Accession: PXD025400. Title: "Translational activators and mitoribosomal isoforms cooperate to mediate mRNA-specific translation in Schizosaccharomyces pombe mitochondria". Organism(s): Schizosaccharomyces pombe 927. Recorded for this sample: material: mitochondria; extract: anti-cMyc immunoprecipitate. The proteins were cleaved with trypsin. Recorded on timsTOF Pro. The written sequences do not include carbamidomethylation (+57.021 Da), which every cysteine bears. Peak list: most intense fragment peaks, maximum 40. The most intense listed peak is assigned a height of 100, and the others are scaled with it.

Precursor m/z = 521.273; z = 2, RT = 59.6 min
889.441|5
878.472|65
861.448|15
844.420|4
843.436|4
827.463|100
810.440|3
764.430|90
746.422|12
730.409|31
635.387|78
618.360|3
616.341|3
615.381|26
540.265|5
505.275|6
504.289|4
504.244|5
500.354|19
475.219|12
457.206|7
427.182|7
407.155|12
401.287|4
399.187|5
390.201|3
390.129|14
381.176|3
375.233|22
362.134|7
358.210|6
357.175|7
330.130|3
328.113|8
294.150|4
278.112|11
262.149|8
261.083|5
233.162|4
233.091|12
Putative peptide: YNELFISR [confident]
Modifications: none; Chemical formula: C48H72N12O14; Intensity explained: 57%; Source protein: ATP synthase protein 8 (atp8, P21536); Residues: 35-42; Taxon: Schizosaccharomyces pombe; Order taken from the database: L4-F5, S7-R8
Peak assignments:
ion	m/z
b2-NH3	261.083
y2	262.149
b2	278.112
NEL internal	357.175
y3-NH3	358.210
y3	375.233
b3-NH3	390.129
ELF internal	390.201
b3	407.155
NELF internal	504.244
y4-H2O	504.289
y4-NH3	505.275
y5-NH3	618.360
y5	635.387
y6-H2O	746.422
y6	764.430
y7-NH3	861.448
y7	878.472
Further peaks fit a co-eluting peptide: NVPDDVLIR/2 at m/z 520.79, with y3 401.287, y4 500.354, y5 615.381, y6 730.409, y7 827.463